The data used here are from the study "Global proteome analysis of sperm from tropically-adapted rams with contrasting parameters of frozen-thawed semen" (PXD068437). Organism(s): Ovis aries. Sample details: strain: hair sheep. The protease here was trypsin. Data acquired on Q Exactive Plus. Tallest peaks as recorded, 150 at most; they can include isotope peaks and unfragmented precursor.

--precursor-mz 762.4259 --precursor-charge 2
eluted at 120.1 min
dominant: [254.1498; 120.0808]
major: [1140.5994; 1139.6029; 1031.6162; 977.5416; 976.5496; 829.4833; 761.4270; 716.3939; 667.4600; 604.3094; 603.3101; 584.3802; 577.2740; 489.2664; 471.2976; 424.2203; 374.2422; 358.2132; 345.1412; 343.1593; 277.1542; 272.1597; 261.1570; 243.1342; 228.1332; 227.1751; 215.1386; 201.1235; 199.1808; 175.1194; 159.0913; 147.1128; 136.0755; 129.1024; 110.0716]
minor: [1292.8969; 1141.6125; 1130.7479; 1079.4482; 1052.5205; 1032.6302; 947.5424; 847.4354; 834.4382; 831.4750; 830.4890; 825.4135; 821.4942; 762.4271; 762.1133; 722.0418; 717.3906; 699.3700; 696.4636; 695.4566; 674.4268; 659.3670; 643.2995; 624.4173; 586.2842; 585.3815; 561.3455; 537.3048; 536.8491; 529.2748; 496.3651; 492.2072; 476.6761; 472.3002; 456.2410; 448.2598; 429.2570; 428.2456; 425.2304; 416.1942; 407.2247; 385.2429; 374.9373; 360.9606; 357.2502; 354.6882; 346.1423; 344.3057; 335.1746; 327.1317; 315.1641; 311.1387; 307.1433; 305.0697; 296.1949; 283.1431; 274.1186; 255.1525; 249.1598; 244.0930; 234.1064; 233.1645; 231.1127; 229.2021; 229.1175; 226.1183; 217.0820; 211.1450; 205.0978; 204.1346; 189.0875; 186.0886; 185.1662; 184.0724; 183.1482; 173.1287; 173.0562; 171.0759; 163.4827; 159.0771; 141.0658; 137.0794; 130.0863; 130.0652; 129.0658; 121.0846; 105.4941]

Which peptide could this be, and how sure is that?
ASLLYFILNDLNK - 99%

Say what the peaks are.
y(1) 147.1128
y(2) 261.1570
y(3) 374.2422
y(4) 489.2664
y(5) 603.3101
y(6) 716.3939
y(7) 829.4833
y(8) 976.5496
y(9) 1139.6029
b(2) 159.0771
b(3) 272.1597
b(4) 385.2429
y(1)-H2O 129.1024
y(1)-NH3 130.0863
y(5)-NH3 586.2842
y(6)-NH3 699.3700
b(2)-H2O 141.0658
b(3)-H2O 254.1498
a(4) 357.2502
parent++ 762.4271
internal-LND 343.1593
internal-LYF 424.2203
internal-LLYF 537.3048
imm. F 120.0808
imm. Y 136.0755
imm. F isotope 121.0846
imm. Y isotope 137.0794
b(3)-H2O isotope 255.1525
y(5) isotope 604.3094
y(6) isotope 717.3906
y(7) isotope 830.4890
y(9) isotope 1140.5994
y(9) 2nd isotope 1141.6125

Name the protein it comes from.
Dynein axonemal heavy chain 17 (DNAH17, A0AC11BM36), residues 3659 to 3671; it is shared, with other genes numbering 1.

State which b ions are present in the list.
b2, b3 and b4.

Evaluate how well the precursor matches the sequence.
Against the calculated m/z of 762.4270, the error is -1.5 ppm.

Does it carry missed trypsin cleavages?
No, none.